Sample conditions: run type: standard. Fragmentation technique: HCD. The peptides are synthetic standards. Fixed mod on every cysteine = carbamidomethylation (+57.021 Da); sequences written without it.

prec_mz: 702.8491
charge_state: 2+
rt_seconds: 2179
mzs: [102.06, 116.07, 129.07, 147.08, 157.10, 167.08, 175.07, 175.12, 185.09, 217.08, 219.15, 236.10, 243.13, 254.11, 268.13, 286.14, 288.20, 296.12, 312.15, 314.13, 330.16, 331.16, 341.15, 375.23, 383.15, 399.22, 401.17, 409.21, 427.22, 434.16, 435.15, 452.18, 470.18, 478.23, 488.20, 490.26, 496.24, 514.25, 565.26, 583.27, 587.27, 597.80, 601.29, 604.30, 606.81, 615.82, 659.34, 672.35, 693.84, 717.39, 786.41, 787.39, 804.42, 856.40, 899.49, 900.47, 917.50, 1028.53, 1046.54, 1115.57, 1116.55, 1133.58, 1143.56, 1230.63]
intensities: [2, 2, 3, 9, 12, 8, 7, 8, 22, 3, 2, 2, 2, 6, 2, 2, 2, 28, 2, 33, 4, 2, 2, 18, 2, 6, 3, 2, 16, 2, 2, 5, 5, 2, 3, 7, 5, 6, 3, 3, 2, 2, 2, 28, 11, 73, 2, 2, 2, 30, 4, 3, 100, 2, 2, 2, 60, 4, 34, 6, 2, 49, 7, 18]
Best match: SSPSELSLNDSLR
Confidence: firm
Mods: none; Formula: C57H97N17O24; Precursor mass error: -4.0 ppm; Intensity explained: 92%
Peaks accounted for: 102.06 (immonium E); 147.08 (a2); 157.10 (int SP-CO); 167.08 (int SP-H2O); 175.07 (b2); 175.12 (y1); 185.09 (int SP); 217.08 (int SE); 243.13 (int EL); 254.11 (b3-H2O); 288.20 (y2); 296.12 (int PSE-H2O); 312.15 (int SEL-H2O); 314.13 (int PSE); 330.16 (int SEL); 341.15 (b4-H2O); 375.23 (y3); 401.17 (int SPSE); 427.22 (int PSEL); 470.18 (b5-H2O); 488.20 (b5); 490.26 (y4); 514.25 (int PSELS); 583.27 (b6-H2O); 587.27 (y5-NH3); 601.29 (b6); 604.30 (y5); 606.81 (y11-H2O 2+); 615.82 (y11 2+); 659.34 (y12 2+); 693.84 (prec-H2O 2+); 717.39 (y6); 786.41 (y7-H2O); 787.39 (y7-NH3); 804.42 (y7); 899.49 (y8-H2O); 900.47 (y8-NH3); 917.50 (y8); 1028.53 (y9-H2O); 1046.54 (y9); 1115.57 (y10-H2O); 1116.55 (y10-NH3); 1133.58 (y10); 1230.63 (y11)